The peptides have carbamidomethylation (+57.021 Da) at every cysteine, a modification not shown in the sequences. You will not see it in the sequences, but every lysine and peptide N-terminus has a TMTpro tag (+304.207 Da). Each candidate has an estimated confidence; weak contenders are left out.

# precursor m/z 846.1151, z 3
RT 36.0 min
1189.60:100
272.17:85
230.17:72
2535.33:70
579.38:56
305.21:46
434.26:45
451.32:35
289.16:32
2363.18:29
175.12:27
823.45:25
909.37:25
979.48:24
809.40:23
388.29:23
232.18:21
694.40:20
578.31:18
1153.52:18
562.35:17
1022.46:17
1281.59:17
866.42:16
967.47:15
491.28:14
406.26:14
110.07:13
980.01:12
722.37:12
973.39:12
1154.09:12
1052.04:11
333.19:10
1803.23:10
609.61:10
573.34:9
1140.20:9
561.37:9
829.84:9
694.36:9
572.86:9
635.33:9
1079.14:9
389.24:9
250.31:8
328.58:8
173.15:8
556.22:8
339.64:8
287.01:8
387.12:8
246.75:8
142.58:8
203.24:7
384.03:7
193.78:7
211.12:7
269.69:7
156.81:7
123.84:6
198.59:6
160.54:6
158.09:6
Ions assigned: 451.32: y1 +K, 579.38: y2 +Q, 694.40: y3 +D, 823.45: y4 +E, 980.01: y13 2+, 1052.04: y15 2+ +GS, 434.26: b1 +E, 491.28: b2 +G, 578.31: b3 +S, 635.33: b4 +G, 722.37: b5 +S, 809.40: b6 +S, 866.42: b7 +G, 967.47: b8 +T, 1153.52: b10 +GE, 1281.59: b11 +Q, 979.48: b14 2+ +KED, 561.37: y2-H2O, 562.35: y2-NH3, 406.26: a1, 694.36: a5, 305.21: intact tag
Candidates, best first:
* EGSGSSGTGEQKEDQK | secure
Calculated monoisotopic mass: 2535.3234 Da; Mass error: +0.0 ppm; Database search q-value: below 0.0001; Protein match: Stress-70 protein, mitochondrial (Hspa9, P38647); Organism: Mus musculus

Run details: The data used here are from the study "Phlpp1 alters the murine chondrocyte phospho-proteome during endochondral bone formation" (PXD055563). The specimen is from Mus musculus. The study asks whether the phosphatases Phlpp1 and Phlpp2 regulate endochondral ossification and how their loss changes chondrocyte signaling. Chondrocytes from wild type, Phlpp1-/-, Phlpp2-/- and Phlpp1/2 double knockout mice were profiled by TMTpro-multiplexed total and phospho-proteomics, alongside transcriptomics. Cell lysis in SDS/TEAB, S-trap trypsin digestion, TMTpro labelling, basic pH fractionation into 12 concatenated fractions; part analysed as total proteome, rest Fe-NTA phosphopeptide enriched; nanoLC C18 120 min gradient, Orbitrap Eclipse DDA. Conditions of this sample: material: chondrocytes; extract: total protein (unenriched); fraction: 06. The peptides come from proteins digested with trypsin.